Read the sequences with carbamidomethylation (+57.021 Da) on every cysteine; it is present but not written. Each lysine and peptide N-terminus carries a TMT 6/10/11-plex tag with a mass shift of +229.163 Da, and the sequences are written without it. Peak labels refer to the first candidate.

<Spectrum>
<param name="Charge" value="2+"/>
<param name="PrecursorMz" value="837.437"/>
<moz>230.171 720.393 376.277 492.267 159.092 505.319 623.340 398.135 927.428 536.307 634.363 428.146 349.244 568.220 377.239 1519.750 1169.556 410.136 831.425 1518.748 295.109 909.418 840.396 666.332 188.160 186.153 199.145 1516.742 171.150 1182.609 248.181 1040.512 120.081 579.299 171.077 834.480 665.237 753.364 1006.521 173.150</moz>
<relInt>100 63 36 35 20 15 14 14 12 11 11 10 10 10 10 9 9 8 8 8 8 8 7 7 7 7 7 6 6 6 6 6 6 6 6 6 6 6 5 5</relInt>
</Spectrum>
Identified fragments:
mz,ion
230.171,tag ion
376.277,y1
492.267,b2
505.319,y2
927.428,b7
634.363,y3
349.244,a1
377.239,b1
1169.556,b9
909.418,b7-H2O
840.396,b6
666.332,b4
1182.609,y9
1040.512,b8
120.081,imm(F)
579.299,b3
834.480,y5
753.364,b5
What it could be:
1. FN(deam)SSSSSLEEK [0.99]
Modified residues: deamidation on N2
Calculated mass: 1672.8561 Da
Protein match: Nucleotide exchange factor SIL1 (Sil1, Q9EPK6)

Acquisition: Species sampled: Mus musculus. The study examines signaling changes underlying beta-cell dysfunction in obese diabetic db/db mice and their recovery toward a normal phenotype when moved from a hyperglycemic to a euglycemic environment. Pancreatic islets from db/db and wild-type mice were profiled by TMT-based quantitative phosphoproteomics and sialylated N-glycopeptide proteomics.